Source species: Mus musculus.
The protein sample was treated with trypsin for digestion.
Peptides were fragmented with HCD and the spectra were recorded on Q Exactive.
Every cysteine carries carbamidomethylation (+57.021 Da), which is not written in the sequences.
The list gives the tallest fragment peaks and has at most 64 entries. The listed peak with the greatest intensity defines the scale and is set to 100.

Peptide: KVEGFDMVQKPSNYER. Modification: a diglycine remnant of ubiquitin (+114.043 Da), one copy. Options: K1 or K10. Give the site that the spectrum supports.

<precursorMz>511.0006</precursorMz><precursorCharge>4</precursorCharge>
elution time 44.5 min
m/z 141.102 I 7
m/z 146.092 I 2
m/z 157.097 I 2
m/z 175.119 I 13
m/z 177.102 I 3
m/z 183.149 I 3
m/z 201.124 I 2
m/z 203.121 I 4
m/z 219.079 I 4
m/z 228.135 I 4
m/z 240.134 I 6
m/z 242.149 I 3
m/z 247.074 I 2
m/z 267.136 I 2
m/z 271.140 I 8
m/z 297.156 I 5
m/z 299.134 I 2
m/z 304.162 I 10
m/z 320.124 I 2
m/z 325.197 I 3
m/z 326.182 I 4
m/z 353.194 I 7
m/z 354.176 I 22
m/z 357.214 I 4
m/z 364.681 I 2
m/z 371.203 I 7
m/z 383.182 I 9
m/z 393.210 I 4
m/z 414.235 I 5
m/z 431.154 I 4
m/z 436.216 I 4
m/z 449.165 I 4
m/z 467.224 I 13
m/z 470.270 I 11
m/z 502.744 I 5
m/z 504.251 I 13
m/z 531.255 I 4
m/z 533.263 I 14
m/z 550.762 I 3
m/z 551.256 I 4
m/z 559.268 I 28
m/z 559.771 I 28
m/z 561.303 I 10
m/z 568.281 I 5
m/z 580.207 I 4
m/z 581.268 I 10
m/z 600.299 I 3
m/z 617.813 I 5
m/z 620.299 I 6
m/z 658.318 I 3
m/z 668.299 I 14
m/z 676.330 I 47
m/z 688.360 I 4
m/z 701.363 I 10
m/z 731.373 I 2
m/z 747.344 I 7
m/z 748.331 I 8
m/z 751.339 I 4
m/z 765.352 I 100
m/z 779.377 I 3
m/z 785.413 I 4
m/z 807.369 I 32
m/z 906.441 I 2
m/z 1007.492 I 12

The modification sits at K10, so the peptide is KVEGFDMVQK(+114.04)PSNYER. The fragment evidence, y7^2 at 504.251, b6 at 676.330 and b7 at 807.369, agrees with K10 but not with K1.

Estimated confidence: 99%
Ions assigned: 175.119 -> y1, 219.079 -> internal DM-CO, 228.135 -> internal VQ, 247.074 -> internal DM, 299.134 -> internal PSN, 304.162 -> y2, 320.124 -> internal GFD, 357.214 -> b3, 371.203 -> internal QK(+114.04), 383.182 -> y6^2, 414.235 -> b4, 449.165 -> internal EGFD, 467.224 -> y3, 470.270 -> internal VQK(+114.04), 504.251 -> y7^2, 559.268 -> y8-H2O^2, 559.771 -> y8-NH3^2, 561.303 -> b5, 568.281 -> y8^2, 581.268 -> y4, 617.813 -> y9^2, 658.318 -> b6-H2O, 668.299 -> y5, 676.330 -> b6, 747.344 -> y6-H2O, 748.331 -> y6-NH3, 765.352 -> y6, 779.377 -> b13-NH3^2, 807.369 -> b7, 906.441 -> b8, 1007.492 -> y7